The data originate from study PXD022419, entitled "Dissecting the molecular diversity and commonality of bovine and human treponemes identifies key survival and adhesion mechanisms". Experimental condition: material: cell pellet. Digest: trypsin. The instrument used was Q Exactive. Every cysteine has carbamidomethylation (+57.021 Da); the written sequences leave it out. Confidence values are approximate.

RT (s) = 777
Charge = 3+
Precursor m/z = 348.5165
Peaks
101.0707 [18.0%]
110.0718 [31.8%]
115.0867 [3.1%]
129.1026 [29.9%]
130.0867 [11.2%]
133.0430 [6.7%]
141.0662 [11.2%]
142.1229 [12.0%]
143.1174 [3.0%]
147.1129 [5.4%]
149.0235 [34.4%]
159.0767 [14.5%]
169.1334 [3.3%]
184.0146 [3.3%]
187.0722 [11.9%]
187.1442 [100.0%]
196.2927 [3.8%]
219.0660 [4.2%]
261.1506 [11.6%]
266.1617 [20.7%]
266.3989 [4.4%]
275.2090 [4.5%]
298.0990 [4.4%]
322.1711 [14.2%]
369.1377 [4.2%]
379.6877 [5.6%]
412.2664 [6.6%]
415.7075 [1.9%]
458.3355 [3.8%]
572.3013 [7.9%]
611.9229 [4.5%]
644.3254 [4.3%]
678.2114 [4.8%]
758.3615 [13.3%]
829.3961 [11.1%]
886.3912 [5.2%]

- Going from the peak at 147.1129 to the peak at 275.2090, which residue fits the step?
  The spacing comes out at 128.0961. That corresponds to lysine (K), residue mass 128.0950.

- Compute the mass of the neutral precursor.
  1042.528 Da, the result of (m/z minus 1.00728) times 3.

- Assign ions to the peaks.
  imm. H 110.0718
y1-H2O+ 129.1026
y1-NH3+ 130.0867
imm. C(cam) 133.0430
y1+ 147.1129
int(AD-CO) 159.0767
int(AD) 187.0722
a2+ 187.1442
int(HK) 266.1617
y2+ 275.2090
int(CH) 298.0990
y5++ 322.1711
y6++ 379.6877
y3+ 412.2664
y4+ 572.3013
y6+ 758.3615
y7+ 829.3961

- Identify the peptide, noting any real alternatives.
  TIADACHKK (very strong)

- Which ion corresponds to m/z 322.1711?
  mz=322.1711; ion=y5++; description=the last 5 residues (ACHKK), charge 2+